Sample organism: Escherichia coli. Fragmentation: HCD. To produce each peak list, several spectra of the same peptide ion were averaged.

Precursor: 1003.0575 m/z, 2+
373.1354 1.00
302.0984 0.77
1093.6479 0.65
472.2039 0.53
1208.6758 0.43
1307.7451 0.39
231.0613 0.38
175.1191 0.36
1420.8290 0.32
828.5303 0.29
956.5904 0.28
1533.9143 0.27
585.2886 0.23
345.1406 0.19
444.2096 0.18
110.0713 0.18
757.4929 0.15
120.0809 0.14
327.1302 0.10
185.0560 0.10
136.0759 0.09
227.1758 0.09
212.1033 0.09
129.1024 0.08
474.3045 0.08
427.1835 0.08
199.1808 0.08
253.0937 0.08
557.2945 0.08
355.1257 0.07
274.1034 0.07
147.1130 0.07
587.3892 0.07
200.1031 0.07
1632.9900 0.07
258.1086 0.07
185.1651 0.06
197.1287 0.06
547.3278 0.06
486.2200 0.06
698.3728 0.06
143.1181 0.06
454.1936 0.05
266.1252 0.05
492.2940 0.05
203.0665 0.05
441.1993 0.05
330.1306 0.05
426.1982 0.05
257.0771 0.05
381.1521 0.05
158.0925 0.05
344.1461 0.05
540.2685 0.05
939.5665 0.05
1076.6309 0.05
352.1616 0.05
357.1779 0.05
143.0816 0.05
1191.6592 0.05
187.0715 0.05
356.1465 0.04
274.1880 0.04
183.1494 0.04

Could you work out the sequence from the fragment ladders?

The precursor appears at m/z 1003.0575 with charge 2+; its neutral mass is 2004.100 Da.

y ions read from the C-terminal end; the starting point is water plus a proton (19.018):
y1 175.1191: +156.1013 = R
y2 274.1880: +99.0689 = V
y4 474.3045: +200.1165 = possibly L/I + S, or T + V
y5 587.3892: +113.0847 = L/I
y7 757.4929: +170.1037 = possibly A + V, or G + L/I
y8 828.5303: +71.0374 = A
y9 956.5904: +128.0601 = Q
y10 1093.6479: +137.0575 = H
y11 1208.6758: +115.0279 = D
y12 1307.7451: +99.0693 = V
y13 1420.8290: +113.0839 = L/I
y14 1533.9143: +113.0853 = L/I
y15 1632.9900: +99.0757 = V
Mass difference, last y ion to MH+: 372.12 = an unresolved gap

b series | from N-terminus | start H+ (1.007):
b2 231.0613: +230.0540 = maybe D + D
b3 302.0984: +71.0371 = A
b4 373.1354: +71.0370 = A
b5 472.2039: +99.0685 = V
b6 585.2886: +113.0847 = L/I
b7 698.3728: +113.0842 = L/I

From these steps alone: (230.0540 Da)AAVLLVDHQA(170.1037 Da)L(200.1165 Da)VR. L = Leu or Ile.

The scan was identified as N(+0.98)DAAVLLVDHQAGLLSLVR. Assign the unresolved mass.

230.0540 Da is N(+0.98)D, whose residues add up to 230.054.
170.1037 Da is GL, whose residues add up to 170.106.
200.1165 Da is SL, whose residues add up to 200.116.
Peptide mass: 2004.100 Da (calculated).

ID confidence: high
Interpreted peaks: 373.14: b4, 302.10: b3, 1093.65: y10, 472.20: b5, 1208.68: y11, 1307.75: y12, 231.06: b2, 175.12: y1, 1420.83: y13, 828.53: y8, 956.59: y9, 1533.91: y14, 585.29: b6, 345.14: a4, 444.21: a5, 110.07: imm. H, 757.49: y7, 227.18: internal LL, 474.30: y4, 199.18: internal LL-CO, 253.09: internal DH, 557.29: a6, 355.13: b4-H2O, 274.10: a3, 587.39: y5, 200.10: internal QA, 1632.99: y15, 258.11: internal DAA, 547.33: y10 2+, 698.37: b7, 454.19: b5-H2O, 266.13: internal HQ, 203.07: a2, 381.15: internal DHQ, 158.09: y1-NH3, 939.57: y9-NH3, 1076.63: y10-NH3, 352.16: internal VDH, 357.18: internal DAAV, 143.08: internal AA, 1191.66: y11-NH3, 187.07: internal DA, 274.19: y2